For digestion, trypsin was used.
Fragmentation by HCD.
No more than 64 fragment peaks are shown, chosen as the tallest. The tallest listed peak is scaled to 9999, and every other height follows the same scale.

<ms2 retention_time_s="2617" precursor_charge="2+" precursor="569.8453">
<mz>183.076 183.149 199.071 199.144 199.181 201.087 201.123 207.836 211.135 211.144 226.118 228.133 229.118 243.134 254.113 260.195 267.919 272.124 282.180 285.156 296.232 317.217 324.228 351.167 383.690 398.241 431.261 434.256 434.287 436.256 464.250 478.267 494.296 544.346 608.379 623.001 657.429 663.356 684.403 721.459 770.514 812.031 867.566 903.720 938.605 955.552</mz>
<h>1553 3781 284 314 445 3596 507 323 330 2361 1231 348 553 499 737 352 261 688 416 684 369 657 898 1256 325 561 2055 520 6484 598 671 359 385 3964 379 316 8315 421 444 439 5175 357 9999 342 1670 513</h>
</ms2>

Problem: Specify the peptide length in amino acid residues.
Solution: Peptide length = 11 residues.

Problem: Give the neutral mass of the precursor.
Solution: Result 1137.676 Da; calc: (m/z − 1.00728) × 2.

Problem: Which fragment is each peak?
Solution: 260.195 y(2)+, 317.217 y(3)+, 431.261 y(4)+, 544.346 y(5)+, 657.429 y(6)+, 770.514 y(7)+, 867.566 y(8)+, 434.287 y(8)++, 938.605 y(9)+, 201.087 b(2)+, 272.124 b(3)+, 183.076 b(2)-H2O+, 254.113 b(3)-H2O+, 351.167 b(4)-H2O+, 464.250 b(5)-H2O+, 183.149 int PL-CO, 211.144 int PL, 228.133 int LN, 282.180 int APL, 285.156 int LNG, 324.228 int PLL, 398.241 int LLNG, 608.379 int PLLLNG

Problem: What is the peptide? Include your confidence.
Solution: EAAPLLLNGLK
ID confidence: 99%

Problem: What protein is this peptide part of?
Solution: Glutamine--fructose-6-phosphate aminotransferase [isomerizing] (glmS, Q8KG38), residues 12 to 22.